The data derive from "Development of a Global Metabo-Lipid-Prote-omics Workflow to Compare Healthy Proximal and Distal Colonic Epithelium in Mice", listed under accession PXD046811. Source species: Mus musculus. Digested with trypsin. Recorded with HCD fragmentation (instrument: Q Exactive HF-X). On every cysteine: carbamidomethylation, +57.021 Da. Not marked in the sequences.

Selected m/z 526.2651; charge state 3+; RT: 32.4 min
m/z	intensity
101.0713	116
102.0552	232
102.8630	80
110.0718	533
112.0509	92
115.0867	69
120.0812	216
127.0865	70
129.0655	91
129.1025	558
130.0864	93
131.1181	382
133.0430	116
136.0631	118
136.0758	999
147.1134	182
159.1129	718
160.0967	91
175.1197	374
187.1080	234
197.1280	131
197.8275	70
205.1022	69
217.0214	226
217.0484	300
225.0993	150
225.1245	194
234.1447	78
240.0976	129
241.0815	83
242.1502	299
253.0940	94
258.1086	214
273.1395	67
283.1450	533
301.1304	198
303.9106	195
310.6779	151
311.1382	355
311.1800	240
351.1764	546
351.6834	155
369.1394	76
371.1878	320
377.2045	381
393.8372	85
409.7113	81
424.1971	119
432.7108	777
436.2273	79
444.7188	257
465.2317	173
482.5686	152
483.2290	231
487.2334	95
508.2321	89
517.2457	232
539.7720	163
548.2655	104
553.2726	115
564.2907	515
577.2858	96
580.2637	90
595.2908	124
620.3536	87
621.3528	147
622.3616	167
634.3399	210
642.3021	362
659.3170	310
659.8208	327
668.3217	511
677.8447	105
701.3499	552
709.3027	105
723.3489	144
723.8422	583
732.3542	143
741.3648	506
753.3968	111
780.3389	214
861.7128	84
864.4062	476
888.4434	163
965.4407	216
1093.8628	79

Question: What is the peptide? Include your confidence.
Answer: LQEQLGKAEDGSSSK, 99%

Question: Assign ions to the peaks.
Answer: imm Q at 101.0713, imm E at 102.0552, y1-H2O at 129.1025, y1-NH3 at 130.0864, y1 at 147.1134, b2-NH3 at 225.1245, y2 at 234.1447, b2 at 242.1502, b3 at 371.1878, y5 at 465.2317, y10²⁺ at 483.2290, y11²⁺ at 539.7720, b10-NH3²⁺ at 548.2655, y6 at 580.2637, y12-NH3²⁺ at 595.2908, y13-H2O²⁺ at 659.3170, y13-NH3²⁺ at 659.8208, y13²⁺ at 668.3217, y7 at 709.3027, y14-H2O²⁺ at 723.3489, y14-NH3²⁺ at 723.8422, y14²⁺ at 732.3542, y8 at 780.3389, y10 at 965.4407

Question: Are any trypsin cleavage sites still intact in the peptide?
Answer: Missed after K7; count 1.